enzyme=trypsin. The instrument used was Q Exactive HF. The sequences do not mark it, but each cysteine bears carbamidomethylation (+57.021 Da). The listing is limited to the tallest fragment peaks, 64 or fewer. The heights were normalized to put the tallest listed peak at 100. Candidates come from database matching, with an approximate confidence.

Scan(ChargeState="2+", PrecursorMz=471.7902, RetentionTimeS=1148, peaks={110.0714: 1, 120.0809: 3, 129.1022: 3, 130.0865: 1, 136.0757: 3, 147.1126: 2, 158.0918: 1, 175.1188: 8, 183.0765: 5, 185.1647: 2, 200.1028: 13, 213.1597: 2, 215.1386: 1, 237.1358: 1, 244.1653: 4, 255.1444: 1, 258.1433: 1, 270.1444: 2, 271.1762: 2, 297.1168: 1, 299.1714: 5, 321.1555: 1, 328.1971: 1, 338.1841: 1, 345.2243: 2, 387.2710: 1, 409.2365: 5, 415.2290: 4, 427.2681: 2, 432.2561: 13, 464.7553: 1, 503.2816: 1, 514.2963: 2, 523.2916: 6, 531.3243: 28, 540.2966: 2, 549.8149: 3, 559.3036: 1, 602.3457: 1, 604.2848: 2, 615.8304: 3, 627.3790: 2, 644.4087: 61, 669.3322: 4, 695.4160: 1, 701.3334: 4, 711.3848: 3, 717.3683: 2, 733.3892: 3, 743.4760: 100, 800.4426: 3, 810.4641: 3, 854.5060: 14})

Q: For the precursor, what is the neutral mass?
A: Computed: 941.566 Da. Method: (m/z − 1.00728) × 2.

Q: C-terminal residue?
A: R = arginine.

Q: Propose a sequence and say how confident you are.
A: AQVLVSGLR [99%]

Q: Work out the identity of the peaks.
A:
- 158.0918: y1-NH3
- 175.1188: y1
- 183.0765: b2-NH3
- 185.1647: int(VL-CO)
- 200.1028: b2
- 213.1597: int(VL)
- 258.1433: int(SGL)
- 271.1762: a3
- 299.1714: b3
- 328.1971: y3-NH3
- 345.2243: y3
- 415.2290: y4-NH3
- 427.2681: y8-H2O^2
- 432.2561: y4
- 514.2963: y5-NH3
- 531.3243: y5
- 627.3790: y6-NH3
- 644.4087: y6
- 743.4760: y7
- 854.5060: y8-NH3

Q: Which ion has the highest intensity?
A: The peak at m/z 743.4760 belongs to y7, i.e. the last 7 residues (VLVSGLR), charge 1+.